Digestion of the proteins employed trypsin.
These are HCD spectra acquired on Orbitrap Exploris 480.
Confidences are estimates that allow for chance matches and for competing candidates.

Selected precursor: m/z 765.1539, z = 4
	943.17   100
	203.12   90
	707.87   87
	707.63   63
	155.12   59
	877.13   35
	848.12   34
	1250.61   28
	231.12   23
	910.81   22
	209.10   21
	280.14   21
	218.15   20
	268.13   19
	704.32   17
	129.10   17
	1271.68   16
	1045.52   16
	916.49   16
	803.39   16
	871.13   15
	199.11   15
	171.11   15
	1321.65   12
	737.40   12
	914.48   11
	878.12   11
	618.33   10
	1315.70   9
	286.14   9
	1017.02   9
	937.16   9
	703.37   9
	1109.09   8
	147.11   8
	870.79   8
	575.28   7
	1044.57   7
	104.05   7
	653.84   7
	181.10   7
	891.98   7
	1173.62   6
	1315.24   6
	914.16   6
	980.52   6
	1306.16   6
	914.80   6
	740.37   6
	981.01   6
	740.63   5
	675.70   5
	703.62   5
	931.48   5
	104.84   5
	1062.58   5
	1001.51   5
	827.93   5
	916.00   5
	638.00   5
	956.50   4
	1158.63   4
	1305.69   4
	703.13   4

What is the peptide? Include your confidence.
  VMPTSPEVEKESLKESLKELVEQNDAK	0.99

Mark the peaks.
imm(M) 104.05
y1-H2O 129.10
y1 147.11
internal PT-CO 171.11
internal PT 199.11
a2 203.12
y2 218.15
b2 231.12
internal PTS-H2O 268.13
internal PTS 286.14
y5 575.28
y6 704.32
y25++++ 707.63
y25++++ isotope 707.87
y7 803.39
y22+++ 848.12
b23+++ 871.13
y23+++ 877.13
y24+++ 910.81
y16++ 916.00
y8 916.49
y25+++ 943.17
y17++ 980.52
y18++ 1044.57
y9 1045.52
y19++ 1109.09
y20++ 1158.63
y10 1173.62
y22++ 1271.68
y23-H2O++ 1306.16